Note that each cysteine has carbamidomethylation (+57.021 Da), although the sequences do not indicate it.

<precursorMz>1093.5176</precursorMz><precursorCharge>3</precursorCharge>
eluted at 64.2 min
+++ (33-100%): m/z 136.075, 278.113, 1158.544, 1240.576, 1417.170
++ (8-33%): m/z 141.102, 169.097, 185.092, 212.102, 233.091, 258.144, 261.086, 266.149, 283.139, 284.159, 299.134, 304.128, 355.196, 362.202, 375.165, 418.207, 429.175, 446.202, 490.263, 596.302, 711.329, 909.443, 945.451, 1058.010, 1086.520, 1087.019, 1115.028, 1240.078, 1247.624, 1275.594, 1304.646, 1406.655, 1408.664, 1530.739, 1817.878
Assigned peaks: Imm-Y (136.08) | PA-CO internal (141.10) | PA internal (169.10) | PS internal (185.09) | NP internal (212.10) | y2-NH3 (258.14) | b2-NH3 (261.09) | PAP internal (266.15) | b2 (278.11) | NPA internal (283.14) | PSV internal (284.16) | SGGP internal (299.13) | APSV internal (355.20) | y3 (362.20) | b3 (375.17) | a4 (418.21) | b4-NH3 (429.18) | b4 (446.20) | y5 (596.30) | y6 (711.33) | y16++ (909.44) | b9-H2O (945.45) | y19++ (1058.01) | y20++ (1086.52) | y20++ iso1 (1087.02) | y21++ (1115.03) | y22++ (1158.54) | y23++ (1240.08) | y23++ iso1 (1240.58) | y24++ (1275.59) | y12 (1406.66) | y27-NH3++ (1408.66) | y27++ (1417.17) | y16 (1817.88)
Sequences that fit:
1. YNPAPSVAYSGGPAEPASRPPWVTDDSFSQK | probable, 90%
Chemical formula: C147H212N38O48
Mass error: -0.2 ppm
Intensity explained: 89%
Backbone bonds with an ion: 14 of 30
Protein match: LIM domain-binding protein 3 (LDB3, O75112)
Order not shown by the fragments: Y1-N2, P5-V7, P13-E15, P16-R19, P20-D25, S27-F28, S29-K31

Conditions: Taxonomy: Homo sapiens. Fragmentation was carried out by HCD.